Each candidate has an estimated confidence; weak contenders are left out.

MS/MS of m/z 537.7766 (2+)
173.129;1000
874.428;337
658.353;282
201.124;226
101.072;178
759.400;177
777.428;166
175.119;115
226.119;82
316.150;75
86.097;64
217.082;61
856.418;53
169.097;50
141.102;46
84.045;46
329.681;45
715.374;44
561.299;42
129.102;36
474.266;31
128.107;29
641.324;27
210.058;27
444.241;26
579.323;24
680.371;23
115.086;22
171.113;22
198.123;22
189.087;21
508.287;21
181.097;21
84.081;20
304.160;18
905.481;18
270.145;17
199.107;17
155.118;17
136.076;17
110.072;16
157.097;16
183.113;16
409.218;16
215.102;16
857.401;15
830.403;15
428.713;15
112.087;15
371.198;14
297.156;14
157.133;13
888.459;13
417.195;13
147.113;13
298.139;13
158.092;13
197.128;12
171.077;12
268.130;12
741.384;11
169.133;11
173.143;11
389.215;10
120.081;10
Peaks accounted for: 175.119 (y1 +R), 304.160 (y2 +E), 474.266 (y4 +GL), 561.299 (y5 +S), 658.353 (y6 +P), 329.681 (y6++), 759.400 (y7 +T), 874.428 (y8 +D), 201.124 (b2 +TV), 316.150 (b3 +D), 417.195 (b4 +T), 158.092 (y1-NH3), 641.324 (y6-NH3), 741.384 (y7-H2O), 371.198 (y7-H2O++), 856.418 (y8-H2O), 857.401 (y8-NH3), 428.713 (y8-H2O++), 183.113 (b2-H2O), 298.139 (b3-H2O), 173.129 (a2), 171.113 (int. GL), 181.097 (int. TP-H2O), 189.087 (int. DT-CO), 199.107 (int. TP), 215.102 (int. VD), 217.082 (int. DT), 84.045 (imm E-H2O), 86.097 (imm L/I), 112.087 (imm R-NH3)
Candidate: TVDTPSGLER [99%]
Formula: C44H75N13O18
Error: +3.1 ppm
Measured neutral mass: 1073.539 Da

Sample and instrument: The study covers Caenorhabditis elegans and Homo sapiens. The proteins had been digested by trypsin. The instrument was Q Exactive HF, and the fragmentation method was HCD.